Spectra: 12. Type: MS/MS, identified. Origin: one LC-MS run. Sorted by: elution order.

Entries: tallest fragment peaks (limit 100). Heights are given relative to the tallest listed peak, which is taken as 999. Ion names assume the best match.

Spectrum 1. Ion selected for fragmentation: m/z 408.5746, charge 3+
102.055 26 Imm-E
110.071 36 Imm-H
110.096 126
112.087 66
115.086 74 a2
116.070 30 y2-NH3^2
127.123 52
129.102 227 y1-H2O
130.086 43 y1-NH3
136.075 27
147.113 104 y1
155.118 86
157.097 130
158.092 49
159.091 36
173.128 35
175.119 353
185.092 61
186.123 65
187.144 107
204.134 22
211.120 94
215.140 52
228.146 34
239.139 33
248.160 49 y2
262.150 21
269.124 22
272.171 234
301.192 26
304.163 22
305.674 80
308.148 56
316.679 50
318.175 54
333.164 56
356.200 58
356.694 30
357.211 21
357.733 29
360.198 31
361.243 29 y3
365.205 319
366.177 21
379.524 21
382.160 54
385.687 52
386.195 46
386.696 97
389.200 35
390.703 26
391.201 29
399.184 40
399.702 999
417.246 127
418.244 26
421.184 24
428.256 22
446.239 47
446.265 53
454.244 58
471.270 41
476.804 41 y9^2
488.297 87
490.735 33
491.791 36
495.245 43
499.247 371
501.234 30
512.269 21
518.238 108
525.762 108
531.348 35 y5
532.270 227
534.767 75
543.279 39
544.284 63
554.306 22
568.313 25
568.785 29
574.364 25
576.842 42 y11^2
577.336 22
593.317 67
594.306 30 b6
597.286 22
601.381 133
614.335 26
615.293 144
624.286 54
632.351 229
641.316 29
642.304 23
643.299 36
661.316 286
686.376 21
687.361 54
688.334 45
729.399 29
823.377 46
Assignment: AAEHGKVAVITK (0.90)
PTMs: none
Chemical formula: C54H94N16O16
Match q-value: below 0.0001
Likely also present: ARPERPPMDR, charge 3, m/z 408.88; its peaks: 175.119 [y1]; 228.146 [b2]; 421.184 [y3]; 454.244 [b4]; 518.238 [y4]; 615.293 [y5]

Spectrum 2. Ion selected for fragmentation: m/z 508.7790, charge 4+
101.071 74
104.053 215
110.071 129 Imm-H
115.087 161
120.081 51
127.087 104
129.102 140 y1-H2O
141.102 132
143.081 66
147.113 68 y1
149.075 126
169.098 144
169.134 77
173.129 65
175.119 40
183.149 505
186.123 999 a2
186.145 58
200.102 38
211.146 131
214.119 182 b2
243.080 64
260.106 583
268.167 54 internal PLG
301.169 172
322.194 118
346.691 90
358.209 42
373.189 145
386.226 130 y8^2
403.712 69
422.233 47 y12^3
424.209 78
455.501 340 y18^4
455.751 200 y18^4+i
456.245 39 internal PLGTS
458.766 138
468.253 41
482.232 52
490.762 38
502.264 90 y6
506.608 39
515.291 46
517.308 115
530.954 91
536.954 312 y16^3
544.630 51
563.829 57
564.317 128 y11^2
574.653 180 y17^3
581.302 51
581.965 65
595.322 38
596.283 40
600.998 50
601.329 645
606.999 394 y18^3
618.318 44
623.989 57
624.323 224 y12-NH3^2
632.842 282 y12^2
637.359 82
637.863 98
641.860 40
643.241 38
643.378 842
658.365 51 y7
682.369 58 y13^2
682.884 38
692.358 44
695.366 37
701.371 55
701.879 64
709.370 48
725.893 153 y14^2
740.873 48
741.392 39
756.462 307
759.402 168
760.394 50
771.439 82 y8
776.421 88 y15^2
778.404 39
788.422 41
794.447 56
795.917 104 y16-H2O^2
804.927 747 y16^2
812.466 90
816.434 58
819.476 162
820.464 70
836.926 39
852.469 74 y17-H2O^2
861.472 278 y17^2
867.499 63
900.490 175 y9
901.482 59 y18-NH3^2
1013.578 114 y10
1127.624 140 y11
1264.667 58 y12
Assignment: NVPLGTSVHNIEIRPGSGGK (0.99)
PTMs: none
Chemical formula: C87H146N28O28
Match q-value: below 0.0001

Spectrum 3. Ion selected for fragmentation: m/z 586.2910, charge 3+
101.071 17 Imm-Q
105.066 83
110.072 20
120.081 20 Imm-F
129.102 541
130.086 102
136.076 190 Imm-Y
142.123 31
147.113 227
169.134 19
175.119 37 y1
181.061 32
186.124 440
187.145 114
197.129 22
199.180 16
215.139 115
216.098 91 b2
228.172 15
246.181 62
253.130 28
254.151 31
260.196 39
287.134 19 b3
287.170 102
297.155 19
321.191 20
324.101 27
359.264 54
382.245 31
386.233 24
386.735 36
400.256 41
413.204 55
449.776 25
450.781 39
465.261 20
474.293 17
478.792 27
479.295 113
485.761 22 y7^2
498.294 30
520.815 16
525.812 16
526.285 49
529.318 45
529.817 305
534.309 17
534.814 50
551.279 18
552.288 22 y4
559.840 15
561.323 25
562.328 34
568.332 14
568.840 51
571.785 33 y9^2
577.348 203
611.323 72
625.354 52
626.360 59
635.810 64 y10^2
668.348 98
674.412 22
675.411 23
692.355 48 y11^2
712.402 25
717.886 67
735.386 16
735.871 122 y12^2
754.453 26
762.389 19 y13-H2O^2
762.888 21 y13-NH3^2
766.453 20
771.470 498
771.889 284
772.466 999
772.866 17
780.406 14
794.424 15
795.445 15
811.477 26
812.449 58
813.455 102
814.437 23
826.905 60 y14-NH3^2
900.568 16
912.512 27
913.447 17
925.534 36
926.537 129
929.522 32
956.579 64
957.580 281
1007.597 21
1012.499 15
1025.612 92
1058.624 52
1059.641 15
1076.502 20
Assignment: SQASIQGDRYVFTER (0.90)
PTMs: none
Chemical formula: C75H117N23O26
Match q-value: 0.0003
Likely also present: LTGKPLSDLVK, charge 2, m/z 585.86; its peaks: 147.113 [y1]; 215.139 [b2]; 246.181 [y2]; 359.264 [y3]; 400.256 [b4]; 474.293 [y4]; 561.323 [y5]; 674.412 [y6]; 812.449 [b8]; 925.534 [b9]; 956.579 [y9]

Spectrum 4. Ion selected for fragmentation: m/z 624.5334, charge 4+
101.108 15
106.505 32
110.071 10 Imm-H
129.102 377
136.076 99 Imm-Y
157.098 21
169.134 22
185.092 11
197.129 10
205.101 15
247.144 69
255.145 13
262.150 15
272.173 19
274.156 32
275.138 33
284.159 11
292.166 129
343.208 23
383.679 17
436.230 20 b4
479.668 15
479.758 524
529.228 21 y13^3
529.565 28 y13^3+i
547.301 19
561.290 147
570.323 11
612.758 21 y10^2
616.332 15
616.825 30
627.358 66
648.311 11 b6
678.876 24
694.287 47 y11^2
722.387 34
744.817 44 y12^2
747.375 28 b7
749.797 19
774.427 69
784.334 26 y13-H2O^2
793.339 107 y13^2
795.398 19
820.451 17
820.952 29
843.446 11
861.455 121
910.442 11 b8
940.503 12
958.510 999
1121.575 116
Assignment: GIHQPDVYPTYSEQDAERCMR (0.90)
PTMs: none
Chemical formula: C105H159N31O36S2
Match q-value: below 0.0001
Likely also present: KYPSFGNLAPR, charge 2, m/z 625.34; its peaks: 272.173 [y2]; 292.166 [b2]; 343.208 [y3]; 627.358 [y6]; 774.427 [y7]; 861.455 [y8]; 958.510 [y9]; 1121.575 [y10]

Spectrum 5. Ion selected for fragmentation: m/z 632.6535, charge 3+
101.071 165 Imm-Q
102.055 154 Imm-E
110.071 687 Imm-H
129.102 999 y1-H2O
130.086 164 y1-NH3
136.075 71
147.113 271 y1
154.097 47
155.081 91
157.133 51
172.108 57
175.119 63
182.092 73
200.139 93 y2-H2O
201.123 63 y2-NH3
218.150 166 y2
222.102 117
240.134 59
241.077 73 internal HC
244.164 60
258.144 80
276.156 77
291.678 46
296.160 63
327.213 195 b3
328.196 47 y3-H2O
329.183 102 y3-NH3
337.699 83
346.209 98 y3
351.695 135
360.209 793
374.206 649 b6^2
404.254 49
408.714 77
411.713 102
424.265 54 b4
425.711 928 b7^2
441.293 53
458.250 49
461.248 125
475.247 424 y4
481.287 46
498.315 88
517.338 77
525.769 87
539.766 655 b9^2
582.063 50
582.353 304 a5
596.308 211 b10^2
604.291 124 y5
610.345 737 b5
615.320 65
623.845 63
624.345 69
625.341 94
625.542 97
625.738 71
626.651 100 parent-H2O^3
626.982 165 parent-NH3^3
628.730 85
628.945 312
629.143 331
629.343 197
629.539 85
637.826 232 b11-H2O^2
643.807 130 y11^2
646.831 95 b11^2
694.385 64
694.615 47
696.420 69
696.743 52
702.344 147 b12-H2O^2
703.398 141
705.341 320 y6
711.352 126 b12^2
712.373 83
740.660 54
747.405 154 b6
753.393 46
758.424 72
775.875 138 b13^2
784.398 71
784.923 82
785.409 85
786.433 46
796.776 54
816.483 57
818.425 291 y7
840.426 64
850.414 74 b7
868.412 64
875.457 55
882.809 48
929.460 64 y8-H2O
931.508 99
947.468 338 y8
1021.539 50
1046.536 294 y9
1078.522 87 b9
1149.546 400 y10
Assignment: RGLPWHCVELTEEQAK (0.99)
PTMs: none
Chemical formula: C83H130N24O25S
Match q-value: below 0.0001

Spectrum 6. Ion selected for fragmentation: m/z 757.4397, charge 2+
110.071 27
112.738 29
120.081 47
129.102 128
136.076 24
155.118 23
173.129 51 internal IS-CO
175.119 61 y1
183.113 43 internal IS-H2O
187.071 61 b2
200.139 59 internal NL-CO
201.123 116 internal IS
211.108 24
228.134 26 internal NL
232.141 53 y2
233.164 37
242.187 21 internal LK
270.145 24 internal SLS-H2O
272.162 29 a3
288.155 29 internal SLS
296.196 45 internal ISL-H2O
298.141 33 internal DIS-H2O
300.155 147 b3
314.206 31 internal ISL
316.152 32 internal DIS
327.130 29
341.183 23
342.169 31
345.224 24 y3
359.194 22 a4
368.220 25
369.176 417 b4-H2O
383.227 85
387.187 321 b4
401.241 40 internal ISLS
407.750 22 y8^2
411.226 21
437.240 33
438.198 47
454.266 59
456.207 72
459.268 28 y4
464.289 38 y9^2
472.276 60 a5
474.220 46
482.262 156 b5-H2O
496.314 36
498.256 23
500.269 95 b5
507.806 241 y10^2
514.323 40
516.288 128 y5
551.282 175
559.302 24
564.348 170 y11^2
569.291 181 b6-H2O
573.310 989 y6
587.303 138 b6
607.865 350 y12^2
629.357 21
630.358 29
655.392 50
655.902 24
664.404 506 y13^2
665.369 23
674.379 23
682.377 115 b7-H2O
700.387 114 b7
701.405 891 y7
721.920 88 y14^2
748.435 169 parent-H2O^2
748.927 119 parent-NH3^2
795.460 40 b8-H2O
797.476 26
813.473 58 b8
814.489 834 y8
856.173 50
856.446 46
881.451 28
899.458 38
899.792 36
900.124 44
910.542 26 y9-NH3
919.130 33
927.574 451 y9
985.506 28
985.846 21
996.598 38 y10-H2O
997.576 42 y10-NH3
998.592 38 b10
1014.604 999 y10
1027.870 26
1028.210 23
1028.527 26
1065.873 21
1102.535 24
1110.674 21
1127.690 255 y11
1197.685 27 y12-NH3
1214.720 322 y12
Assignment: ADISLSLLKGGNLGR (0.99)
PTMs: none
Chemical formula: C65H116N20O21
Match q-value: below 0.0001

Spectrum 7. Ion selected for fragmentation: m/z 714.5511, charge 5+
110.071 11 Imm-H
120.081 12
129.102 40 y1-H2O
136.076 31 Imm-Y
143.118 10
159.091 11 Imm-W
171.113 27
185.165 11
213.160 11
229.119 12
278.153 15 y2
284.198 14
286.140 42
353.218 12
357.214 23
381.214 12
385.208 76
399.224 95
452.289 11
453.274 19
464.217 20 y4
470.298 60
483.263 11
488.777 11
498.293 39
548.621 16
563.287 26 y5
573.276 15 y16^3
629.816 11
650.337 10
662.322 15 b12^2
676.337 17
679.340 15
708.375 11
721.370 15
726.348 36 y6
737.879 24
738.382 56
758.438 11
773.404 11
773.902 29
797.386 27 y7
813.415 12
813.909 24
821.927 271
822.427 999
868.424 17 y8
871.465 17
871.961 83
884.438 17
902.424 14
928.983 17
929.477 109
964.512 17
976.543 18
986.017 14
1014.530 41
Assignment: MAKDVDNALHEVIQTWGHKTPEEAAAYVADMK (0.90)
PTMs: none
Chemical formula: C156H242N42O50S2
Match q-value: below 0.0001
Likely also present: LGLDVPAPNLADWQRYVGR, charge 3, m/z 714.05; its peaks: 171.113 [b2]; 284.198 [b3]; 399.224 [b4]; 498.293 [b5]; 964.512 [y7]

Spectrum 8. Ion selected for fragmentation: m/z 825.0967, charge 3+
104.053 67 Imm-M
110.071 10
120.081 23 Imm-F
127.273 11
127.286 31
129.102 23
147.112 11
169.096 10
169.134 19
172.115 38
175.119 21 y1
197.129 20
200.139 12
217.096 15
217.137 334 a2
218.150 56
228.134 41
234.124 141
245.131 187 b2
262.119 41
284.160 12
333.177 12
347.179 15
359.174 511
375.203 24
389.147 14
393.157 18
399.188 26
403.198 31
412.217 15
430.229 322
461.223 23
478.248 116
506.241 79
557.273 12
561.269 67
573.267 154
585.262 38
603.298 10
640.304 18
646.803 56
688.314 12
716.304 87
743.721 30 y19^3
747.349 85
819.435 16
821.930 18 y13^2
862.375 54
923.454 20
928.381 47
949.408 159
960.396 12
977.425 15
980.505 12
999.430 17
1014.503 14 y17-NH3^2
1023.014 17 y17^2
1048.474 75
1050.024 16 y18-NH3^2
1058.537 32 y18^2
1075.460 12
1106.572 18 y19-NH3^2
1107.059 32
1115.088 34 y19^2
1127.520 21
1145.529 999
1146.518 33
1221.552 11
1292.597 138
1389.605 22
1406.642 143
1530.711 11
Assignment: MIIASLSDSARYEMLNSLFRR (0.90)
PTMs: none
Chemical formula: C107H177N31O32S2
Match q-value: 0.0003
Likely also present: MINFPVSDWMPDAK, charge 2, m/z 825.89; its peaks: 147.112 [y1]; 218.150 [y2]; 333.177 [y3]; 359.174 [b3]; 430.229 [y4]; 506.241 [b4]; 561.269 [y5]; 603.298 [b5]; 747.349 [y6]; 862.375 [y7]; 949.408 [y8]; 1048.474 [y9]; 1145.529 [y10]; 1221.552 [b10]; 1292.597 [y11]; 1406.642 [y12]

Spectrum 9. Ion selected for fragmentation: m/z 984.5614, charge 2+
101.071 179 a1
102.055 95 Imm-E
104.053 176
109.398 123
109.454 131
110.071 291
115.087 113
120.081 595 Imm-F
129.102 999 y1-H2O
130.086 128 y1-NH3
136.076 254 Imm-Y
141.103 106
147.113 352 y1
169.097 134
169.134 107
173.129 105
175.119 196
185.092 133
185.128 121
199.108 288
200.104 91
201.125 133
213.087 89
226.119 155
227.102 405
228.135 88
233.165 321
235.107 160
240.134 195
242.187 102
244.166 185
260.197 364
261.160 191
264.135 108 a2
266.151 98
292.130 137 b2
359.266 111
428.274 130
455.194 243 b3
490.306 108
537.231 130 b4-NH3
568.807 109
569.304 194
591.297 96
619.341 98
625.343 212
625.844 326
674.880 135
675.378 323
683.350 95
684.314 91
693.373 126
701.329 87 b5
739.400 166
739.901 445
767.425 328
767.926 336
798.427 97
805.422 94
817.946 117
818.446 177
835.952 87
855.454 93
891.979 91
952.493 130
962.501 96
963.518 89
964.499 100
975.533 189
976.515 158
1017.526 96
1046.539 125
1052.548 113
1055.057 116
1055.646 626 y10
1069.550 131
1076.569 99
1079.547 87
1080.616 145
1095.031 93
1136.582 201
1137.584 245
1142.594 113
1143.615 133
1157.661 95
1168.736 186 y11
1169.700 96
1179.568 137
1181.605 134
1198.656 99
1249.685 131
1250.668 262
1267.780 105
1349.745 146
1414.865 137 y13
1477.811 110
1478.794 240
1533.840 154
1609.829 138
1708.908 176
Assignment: QYYVFVIPIGAELSLKK (0.85)
PTMs: none
Chemical formula: C96H150N20O24
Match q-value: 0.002

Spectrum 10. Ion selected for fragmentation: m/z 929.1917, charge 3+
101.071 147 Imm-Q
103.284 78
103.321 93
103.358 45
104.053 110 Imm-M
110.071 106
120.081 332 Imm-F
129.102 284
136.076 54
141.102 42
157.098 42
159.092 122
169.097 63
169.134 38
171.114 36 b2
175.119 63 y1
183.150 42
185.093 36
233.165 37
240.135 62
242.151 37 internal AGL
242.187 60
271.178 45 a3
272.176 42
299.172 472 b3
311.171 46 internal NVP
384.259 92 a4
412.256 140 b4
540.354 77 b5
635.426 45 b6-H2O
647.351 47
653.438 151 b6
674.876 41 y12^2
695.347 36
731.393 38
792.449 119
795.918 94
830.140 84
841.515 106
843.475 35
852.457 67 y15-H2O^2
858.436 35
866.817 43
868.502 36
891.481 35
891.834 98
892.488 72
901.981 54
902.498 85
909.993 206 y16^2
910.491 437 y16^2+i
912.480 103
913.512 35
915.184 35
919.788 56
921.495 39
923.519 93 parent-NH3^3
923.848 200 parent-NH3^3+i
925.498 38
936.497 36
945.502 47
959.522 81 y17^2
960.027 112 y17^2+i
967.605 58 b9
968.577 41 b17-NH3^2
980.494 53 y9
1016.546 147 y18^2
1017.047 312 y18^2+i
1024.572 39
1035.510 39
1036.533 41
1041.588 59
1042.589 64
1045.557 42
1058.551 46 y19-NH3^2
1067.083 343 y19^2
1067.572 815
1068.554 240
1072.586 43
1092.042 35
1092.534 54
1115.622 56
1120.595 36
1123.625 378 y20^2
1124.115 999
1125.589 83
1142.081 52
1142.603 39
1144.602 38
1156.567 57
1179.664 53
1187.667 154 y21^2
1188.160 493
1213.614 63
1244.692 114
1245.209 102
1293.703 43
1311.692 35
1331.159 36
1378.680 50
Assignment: IGQLKLTNVPMLEVLRFICSNAGLR (0.90)
PTMs: none
Chemical formula: C124H213N35O33S2
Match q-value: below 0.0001

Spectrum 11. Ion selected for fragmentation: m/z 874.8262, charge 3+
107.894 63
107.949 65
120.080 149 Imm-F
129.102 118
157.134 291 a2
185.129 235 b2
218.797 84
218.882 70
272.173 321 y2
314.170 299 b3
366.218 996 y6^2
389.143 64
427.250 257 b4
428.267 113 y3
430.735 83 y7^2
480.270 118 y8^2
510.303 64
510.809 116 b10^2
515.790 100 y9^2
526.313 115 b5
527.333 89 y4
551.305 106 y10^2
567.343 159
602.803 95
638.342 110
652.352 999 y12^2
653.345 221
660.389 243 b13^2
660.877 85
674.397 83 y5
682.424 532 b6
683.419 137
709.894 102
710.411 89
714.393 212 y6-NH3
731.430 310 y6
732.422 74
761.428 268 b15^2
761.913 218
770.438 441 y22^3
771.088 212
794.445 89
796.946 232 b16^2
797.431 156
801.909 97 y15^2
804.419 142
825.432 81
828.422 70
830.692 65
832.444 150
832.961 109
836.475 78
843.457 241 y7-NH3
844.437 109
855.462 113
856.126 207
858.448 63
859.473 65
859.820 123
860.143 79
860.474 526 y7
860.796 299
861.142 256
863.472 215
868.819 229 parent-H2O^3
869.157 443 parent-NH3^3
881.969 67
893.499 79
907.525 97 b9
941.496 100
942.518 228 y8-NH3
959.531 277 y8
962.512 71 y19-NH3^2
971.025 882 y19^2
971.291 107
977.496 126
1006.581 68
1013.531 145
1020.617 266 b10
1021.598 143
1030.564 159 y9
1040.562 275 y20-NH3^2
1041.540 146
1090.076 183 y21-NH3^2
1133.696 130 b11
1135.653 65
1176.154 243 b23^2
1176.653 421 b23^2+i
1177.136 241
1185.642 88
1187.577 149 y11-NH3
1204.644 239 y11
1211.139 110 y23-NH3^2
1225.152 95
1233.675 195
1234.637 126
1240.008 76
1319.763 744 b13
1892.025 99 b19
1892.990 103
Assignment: AIELVRPGALLADVCAAVEGFVRPR (0.99)
PTMs: none
Chemical formula: C117H196N34O32S
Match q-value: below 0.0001

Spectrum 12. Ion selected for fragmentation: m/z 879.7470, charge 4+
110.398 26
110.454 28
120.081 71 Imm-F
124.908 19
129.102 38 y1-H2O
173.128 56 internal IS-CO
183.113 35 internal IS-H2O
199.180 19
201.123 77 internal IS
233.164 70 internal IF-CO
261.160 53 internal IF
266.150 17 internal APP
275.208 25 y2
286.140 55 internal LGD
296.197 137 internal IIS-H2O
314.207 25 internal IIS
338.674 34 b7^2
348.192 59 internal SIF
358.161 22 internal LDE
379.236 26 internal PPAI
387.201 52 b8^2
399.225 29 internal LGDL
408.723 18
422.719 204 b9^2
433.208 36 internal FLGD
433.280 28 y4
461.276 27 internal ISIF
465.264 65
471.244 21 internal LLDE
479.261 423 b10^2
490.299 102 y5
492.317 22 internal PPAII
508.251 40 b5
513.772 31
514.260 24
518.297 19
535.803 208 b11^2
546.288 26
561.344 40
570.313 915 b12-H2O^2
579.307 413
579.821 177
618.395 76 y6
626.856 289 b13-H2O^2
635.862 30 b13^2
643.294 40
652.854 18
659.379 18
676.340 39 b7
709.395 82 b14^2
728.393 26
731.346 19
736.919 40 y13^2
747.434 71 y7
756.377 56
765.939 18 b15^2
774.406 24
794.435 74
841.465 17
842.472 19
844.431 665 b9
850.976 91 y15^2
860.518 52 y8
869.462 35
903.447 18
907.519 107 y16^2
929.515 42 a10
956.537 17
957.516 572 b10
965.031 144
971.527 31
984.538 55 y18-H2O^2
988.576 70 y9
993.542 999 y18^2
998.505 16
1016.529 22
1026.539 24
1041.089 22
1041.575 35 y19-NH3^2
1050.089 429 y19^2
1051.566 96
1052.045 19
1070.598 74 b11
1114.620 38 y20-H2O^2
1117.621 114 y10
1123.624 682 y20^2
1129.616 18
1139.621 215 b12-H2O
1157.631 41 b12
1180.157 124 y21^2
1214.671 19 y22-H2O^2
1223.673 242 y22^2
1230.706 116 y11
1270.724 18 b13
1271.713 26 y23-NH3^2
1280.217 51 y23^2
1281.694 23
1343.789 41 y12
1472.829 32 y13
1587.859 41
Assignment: LGAHEAPPAIISIFLGDLLDEIIEQIEKGGTKK (0.90)
PTMs: none
Chemical formula: C160H263N39O49
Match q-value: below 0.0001

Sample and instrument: Material from Akkermansia muciniphila ATCC BAA-835 was analysed. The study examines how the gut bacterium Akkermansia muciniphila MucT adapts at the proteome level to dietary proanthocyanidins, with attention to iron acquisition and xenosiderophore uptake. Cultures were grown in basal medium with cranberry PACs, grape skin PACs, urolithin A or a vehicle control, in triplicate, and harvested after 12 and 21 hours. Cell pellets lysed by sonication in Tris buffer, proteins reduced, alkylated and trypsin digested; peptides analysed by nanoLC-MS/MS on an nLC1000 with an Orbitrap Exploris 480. Experimental condition: strain: MucT (ATCC BAA-835); material: cells; medium: basal medium; treatment: vehicle control; time: 21 h. Digestion protease: trypsin. Run on Orbitrap Exploris 480, fragmented with HCD.